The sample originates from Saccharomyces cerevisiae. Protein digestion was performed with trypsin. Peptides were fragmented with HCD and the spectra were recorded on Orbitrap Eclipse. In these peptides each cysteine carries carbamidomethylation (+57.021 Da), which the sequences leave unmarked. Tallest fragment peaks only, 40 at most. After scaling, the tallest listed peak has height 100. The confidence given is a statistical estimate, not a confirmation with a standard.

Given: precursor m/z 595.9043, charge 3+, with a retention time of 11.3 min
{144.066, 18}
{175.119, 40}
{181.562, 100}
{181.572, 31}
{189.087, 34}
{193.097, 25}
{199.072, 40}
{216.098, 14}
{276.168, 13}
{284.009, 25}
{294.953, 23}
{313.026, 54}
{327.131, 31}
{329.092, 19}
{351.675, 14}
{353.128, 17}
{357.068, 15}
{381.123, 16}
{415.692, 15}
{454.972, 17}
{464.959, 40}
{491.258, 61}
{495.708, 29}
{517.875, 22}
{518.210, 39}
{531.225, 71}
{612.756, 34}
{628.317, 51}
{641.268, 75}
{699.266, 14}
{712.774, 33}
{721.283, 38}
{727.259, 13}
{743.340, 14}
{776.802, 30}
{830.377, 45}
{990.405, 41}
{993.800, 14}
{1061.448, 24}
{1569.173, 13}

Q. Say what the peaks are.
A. y_1 +R = 175.119; y_2 +T = 276.168; y_5 +GSA = 491.258; y_6 +H = 628.317; y_7 +D = 743.340; y_8 +S = 830.377; y_8^2+ = 415.692; y_9 +C = 990.405; y_9^2+ = 495.708; y_10 +A = 1061.448; y_10^2+ = 531.225; y_11^2+ +Y = 612.756; y_12^2+ +G = 641.268; y_13^2+ +C = 721.283; y_13-NH3^2+ = 712.774; y_14-NH3^2+ = 776.802; b_2-H2O = 199.072; b_3-H2O = 327.131; a_2 = 189.087; GSA internal = 216.098; CGY internal = 381.123

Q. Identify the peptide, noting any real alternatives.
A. DTQCGYACSDHGSATR (prob. 99%)

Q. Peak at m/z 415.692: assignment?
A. The ion at m/z 415.692 is y_8^2+, corresponding to the last 8 residues (SDHGSATR), charge 2+.

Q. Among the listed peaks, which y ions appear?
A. y1, y2, y5, y6, y7, y8, y9, y10, y11, y12 and y13.

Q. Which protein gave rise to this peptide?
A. Probable aminopeptidase YDR415C (YDR415C, Q04033), residues 304 to 319.

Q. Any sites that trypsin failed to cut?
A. No.